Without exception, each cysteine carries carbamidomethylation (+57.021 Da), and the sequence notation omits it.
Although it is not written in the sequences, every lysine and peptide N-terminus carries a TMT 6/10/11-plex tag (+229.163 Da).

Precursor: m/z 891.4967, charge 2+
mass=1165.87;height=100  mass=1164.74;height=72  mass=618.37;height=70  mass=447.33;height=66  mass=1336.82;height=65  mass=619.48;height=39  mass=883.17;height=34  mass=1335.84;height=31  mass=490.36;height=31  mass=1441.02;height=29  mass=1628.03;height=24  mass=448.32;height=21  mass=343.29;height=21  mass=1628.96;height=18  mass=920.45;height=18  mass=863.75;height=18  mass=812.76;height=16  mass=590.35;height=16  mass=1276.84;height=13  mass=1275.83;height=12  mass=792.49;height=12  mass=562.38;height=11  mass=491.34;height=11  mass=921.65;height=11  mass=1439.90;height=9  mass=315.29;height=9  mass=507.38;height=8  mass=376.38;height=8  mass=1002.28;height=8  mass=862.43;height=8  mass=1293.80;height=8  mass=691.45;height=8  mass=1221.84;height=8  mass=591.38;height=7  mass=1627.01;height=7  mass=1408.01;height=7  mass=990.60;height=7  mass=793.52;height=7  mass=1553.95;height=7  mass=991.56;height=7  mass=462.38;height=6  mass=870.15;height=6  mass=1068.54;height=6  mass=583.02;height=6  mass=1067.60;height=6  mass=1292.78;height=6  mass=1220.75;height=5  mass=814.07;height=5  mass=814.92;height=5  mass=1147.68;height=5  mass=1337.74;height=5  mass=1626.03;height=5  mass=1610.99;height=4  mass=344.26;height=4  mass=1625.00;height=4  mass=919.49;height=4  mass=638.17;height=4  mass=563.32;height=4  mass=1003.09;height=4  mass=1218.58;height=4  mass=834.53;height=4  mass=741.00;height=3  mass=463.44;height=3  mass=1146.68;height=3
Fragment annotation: 376.38 [y(1)] | 447.33 [y(2)] | 562.38 [y(3)] | 691.45 [y(4)] | 792.49 [y(5)] | 863.75 [y(6)] | 920.45 [y(7)] | 1067.60 [y(8)] | 1164.74 [y(9)] | 583.02 [y(9)(2+)] | 1292.78 [y(10)] | 1439.90 [y(11)] | 343.29 [b(1)] | 490.36 [b(2)] | 618.37 [b(3)] | 862.43 [b(5)] | 919.49 [b(6)] | 990.60 [b(7)] | 1220.75 [b(9)] | 1335.84 [b(10)] | 1146.68 [y(9)-18] | 1147.68 [y(9)-17] | 1275.83 [y(10)-17] | 315.29 [a(1)] | 462.38 [a(2)] | 590.35 [a(3)] | 834.53 [a(5)] | 448.32 [y(2) M+1] | 491.34 [b(2) M+1] | 563.32 [y(3) M+1] | 793.52 [y(5) M+1] | 921.65 [y(7) M+1]
Top candidate: LFQPFGATEDAK (prob. 99%)
Modified residues: only the fixed ones; Molecular formula: C77[13C]8H130N16[15N]2O23; Precursor error: +1.3 ppm; Intensity explained: 53%; Bonds covered: 11 of 11; Taxon: Paratrimastix pyriformis; Measured neutral mass: 1780.979 Da; Residues the ladder does not order: none

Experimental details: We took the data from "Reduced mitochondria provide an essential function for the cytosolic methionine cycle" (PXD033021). The sample comes from Paratrimastix pyriformis. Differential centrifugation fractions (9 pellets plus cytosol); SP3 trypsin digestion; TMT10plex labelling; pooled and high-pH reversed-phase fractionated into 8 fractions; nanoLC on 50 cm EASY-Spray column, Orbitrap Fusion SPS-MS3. Recorded for this sample: material: cells; tmt channels: differential centrifugation subcellular fractions (LOPIT). Enzymatic digestion was performed using trypsin. Instrument used: Orbitrap Fusion. Fragmentation used: CID. Expect fragment mass errors of up to 0.5 m/z.